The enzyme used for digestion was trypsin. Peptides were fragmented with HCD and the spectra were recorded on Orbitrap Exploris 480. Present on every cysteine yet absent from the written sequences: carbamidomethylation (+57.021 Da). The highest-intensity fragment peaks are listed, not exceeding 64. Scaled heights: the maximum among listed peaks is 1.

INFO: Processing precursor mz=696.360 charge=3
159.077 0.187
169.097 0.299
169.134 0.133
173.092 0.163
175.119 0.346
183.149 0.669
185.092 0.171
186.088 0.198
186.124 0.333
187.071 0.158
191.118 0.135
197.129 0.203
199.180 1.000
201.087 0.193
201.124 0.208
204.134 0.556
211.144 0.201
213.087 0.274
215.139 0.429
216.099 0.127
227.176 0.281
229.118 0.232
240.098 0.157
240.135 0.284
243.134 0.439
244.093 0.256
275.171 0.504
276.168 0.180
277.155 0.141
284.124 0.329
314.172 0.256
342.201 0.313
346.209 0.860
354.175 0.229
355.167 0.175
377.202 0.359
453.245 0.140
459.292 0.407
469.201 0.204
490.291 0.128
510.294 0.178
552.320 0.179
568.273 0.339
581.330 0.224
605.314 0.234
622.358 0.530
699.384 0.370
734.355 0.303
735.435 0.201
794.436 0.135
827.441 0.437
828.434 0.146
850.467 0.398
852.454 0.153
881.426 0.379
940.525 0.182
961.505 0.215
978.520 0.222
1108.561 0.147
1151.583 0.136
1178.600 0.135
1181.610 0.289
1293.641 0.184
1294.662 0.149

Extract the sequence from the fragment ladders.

Precursor m/z 696.360, charge 3+, neutral mass 2086.058 Da.

y series (read from the C-terminus; start 19.018, water plus a proton):
y2 204.134: +185.116 = a gap that could be G + K
y3 275.171: +71.037 = A
y4 346.209: +71.038 = A
y5 459.292: +113.083 = L/I
y6 622.358: +163.066 = Y
y7 735.435: +113.077 = L/I
y8 850.467: +115.032 = D
y9 978.520: +128.053 = Q
y11 1178.600: +200.080 = a gap that could be A + E
y12 1293.641: +115.041 = D
Last y ion to whole peptide (MH+): 793.42 = a gap that this step does not resolve

b series, N-terminal end first, starting from the mass of a proton (1.007):
b2 227.176: +226.169 = perhaps L/I + L/I
b3 342.201: +115.025 = D
b5 510.294: +168.093 = a gap that could be A + P
b6 581.330: +71.036 = A
b8 794.436: +213.106 = a gap that could be G + R, or N + V

Partial sequence: [226.169]D[168.093]A[213.106]D[200.080]QDLYLAA[185.116]. Read L as L or I.

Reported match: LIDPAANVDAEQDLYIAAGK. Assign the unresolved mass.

226.169: LI, 226.168 by calculation
168.093: PA, 168.090 by calculation
213.106: NV, 213.111 by calculation
200.080: AE, 200.080 by calculation
185.116: GK, 185.116 by calculation
Total: 2086.058 Da calculated, 2086.058 Da from the precursor.

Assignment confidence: very strong, 99%
Identified fragments: 204.13 [y2], 275.17 [y3], 346.21 [y4], 459.29 [y5], 622.36 [y6], 735.44 [y7], 850.47 [y8], 978.52 [y9], 1178.60 [y11], 1293.64 [y12], 227.18 [b2], 342.20 [b3], 510.29 [b5], 581.33 [b6], 794.44 [b8], 186.12 [y2-H2O], 961.51 [y9-NH3], 199.18 [a2], 240.14 [int(PAA)], 284.12 [int(DPA)], 354.18 [int(PAAN)], 453.25 [int(PAANV)], 568.27 [int(PAANVD)]